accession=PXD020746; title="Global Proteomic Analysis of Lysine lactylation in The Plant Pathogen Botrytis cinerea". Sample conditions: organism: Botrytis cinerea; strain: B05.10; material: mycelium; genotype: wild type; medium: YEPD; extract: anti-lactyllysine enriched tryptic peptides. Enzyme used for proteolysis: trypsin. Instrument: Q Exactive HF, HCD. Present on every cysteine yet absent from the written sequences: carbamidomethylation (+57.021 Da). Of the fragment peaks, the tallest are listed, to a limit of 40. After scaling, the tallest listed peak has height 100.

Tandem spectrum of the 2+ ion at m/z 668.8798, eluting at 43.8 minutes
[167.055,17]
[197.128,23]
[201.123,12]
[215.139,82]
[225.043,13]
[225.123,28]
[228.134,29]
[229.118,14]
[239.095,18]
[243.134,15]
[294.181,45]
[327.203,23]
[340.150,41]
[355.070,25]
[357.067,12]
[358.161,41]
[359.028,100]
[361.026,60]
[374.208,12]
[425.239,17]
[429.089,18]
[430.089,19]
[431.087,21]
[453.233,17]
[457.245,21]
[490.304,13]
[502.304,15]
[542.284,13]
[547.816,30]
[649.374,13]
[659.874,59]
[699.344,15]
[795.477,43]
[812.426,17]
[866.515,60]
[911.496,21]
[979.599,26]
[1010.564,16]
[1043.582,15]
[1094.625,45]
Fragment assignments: 294.181 = y2 | 457.245 = y3 | 795.477 = y6 | 866.515 = y7 | 979.599 = y8 | 490.304 = y8^2 | 1094.625 = y9 | 547.816 = y9^2 | 243.134 = b2 | 358.161 = b3 | 542.284 = b5 | 1043.582 = b9 | 225.123 = b2-H2O | 340.150 = b3-H2O | 453.233 = b4-H2O | 215.139 = a2 | 659.874 = precursor-H2O^2 | 201.123 = int. LD-CO | 229.118 = int. LD | 374.208 = int. PIY | 502.304 = int. KPIY
Assignment: ELDLAKPIYFK (0.99)
PTMs: none; Share of listed intensity explained: 58%; Bond coverage: 6 of 10; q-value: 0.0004; Measured neutral mass: 1335.745 Da; Order taken from the database: E1-L2, K6-I8, F10-K11